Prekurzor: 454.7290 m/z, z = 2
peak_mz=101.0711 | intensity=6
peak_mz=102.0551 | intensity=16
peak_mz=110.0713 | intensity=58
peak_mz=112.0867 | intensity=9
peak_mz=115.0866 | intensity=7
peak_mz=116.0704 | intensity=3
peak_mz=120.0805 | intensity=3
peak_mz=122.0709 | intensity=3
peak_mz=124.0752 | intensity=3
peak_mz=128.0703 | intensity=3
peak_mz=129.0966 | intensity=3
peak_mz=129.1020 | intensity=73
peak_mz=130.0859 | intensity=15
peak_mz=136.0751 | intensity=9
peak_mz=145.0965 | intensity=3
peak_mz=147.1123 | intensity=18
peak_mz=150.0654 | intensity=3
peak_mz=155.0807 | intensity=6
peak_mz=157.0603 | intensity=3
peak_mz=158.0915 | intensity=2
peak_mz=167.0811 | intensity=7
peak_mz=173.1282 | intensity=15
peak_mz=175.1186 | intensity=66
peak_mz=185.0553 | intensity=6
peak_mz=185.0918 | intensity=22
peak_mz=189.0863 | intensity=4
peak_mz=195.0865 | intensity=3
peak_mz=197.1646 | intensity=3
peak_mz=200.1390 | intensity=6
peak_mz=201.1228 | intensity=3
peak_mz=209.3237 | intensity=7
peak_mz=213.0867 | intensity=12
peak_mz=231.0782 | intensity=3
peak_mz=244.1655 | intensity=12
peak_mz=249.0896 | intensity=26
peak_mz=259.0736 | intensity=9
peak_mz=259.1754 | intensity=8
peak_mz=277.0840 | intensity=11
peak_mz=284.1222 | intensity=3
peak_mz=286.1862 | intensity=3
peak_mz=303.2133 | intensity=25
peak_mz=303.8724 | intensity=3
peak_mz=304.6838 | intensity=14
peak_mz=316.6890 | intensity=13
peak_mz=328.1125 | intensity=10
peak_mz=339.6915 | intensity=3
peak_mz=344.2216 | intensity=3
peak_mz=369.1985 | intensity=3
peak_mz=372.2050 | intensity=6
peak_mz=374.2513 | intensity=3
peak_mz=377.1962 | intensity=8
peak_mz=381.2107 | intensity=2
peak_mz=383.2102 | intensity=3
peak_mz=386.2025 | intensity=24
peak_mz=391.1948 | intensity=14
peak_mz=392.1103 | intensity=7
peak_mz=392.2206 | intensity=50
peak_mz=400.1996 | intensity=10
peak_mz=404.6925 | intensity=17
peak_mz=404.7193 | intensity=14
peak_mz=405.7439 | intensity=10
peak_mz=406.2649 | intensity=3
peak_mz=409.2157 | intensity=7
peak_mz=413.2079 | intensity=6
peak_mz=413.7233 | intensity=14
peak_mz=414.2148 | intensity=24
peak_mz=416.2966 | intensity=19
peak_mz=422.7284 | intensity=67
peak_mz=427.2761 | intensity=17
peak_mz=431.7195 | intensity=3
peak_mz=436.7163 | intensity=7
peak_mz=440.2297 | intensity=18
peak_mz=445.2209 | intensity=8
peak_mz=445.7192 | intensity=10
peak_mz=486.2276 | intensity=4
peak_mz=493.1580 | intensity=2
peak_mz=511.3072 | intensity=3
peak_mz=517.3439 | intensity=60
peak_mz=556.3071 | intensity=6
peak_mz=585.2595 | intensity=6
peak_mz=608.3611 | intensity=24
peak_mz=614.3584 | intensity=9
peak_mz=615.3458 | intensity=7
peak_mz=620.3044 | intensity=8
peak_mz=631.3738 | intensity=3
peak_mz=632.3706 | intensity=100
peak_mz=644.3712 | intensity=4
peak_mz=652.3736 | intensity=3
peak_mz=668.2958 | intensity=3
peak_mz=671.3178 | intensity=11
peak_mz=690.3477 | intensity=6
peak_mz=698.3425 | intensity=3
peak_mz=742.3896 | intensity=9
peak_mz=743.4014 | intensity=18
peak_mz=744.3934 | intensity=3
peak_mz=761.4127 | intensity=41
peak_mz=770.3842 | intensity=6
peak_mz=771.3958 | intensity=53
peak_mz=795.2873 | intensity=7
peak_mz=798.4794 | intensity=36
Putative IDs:
1. M[Oxidation]EDTLKR	secure
Elemental formula: C36H65N11O14S
Matched intensity: 42%
Bond coverage: 6 of 6
Protein match: Glycine--tRNA ligase (GARS1, P41250)
Position in protein: 124-130
Organism: Homo sapiens
Neutral mass: 907.443 Da
Residues the ladder does not order: none
Fragment assignments:
102.06,Imm-E
112.09,Imm-R-17
158.09,y1-17
175.12,y1
213.09,b2-64
249.09,a2
259.07,b2-18
259.18,y4^2
277.08,b2
286.19,y2-17
303.21,y2
316.69,y5^2
328.11,b3-64
372.21,y6-18^2
381.21,y6^2
392.11,b3
416.30,y3
422.73,prec-64^2
445.72,prec-18^2
493.16,b4
517.34,y4
614.36,y5-18
615.35,y5-17
632.37,y5
743.40,y6-18
744.39,y6-17
761.41,y6

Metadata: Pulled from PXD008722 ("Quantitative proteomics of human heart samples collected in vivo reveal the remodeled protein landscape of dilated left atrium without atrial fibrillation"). The sample was taken from Homo sapiens. Experimental condition: material: right atrium biopsy; clinical group: mitral valve regurgitation; fraction: 12. The proteins had been digested by trypsin. Instrument used: Q Exactive. Fragmentation used: HCD.